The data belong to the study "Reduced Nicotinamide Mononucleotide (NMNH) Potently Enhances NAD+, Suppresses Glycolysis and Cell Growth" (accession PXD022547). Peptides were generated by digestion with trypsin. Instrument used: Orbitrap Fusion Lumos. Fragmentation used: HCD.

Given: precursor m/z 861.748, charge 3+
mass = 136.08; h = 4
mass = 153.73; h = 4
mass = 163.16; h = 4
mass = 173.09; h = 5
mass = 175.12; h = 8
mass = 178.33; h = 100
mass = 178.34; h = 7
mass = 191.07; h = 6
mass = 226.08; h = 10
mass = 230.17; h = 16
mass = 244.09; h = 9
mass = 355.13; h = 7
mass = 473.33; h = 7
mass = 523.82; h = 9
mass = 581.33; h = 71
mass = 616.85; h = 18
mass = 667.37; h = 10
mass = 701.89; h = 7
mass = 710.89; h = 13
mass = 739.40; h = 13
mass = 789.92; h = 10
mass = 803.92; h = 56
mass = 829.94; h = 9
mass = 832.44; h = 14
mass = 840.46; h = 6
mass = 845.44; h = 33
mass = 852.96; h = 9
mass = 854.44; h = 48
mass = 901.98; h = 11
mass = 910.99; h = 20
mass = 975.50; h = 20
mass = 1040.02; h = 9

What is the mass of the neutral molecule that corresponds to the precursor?
From (m/z − 1.00728) × 3 we get 2582.222 Da.

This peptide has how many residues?
21 residues long.

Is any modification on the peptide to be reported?
Yes - a TMT 6/10/11-plex tag on the N-terminus, a TMT 6/10/11-plex tag on K3 and deamidation on N7.

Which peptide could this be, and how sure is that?
(tmt)-ASK(tmt)TAEN(deam)ATSGETLEENEAGD 98%

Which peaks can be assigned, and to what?
191.07 -> y_2 | 523.82 -> b_6²⁺ | 581.33 -> b_7²⁺ | 616.85 -> b_8²⁺ | 667.37 -> b_9²⁺ | 710.89 -> b_10²⁺ | 739.40 -> b_11²⁺ | 803.92 -> b_12²⁺ | 854.44 -> b_13²⁺ | 910.99 -> b_14²⁺ | 975.50 -> b_15²⁺ | 1040.02 -> b_16²⁺ | 244.09 -> y_3-H2O | 701.89 -> b_10-H2O²⁺ | 845.44 -> b_13-H2O²⁺ | 901.98 -> b_14-H2O²⁺ | 173.09 -> int(TA) | 230.17 -> tag ion

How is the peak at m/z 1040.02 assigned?
The signal at m/z 1040.02 corresponds to b_16²⁺, namely the first 16 residues (ASKTAENATSGETLEE), charge 2+.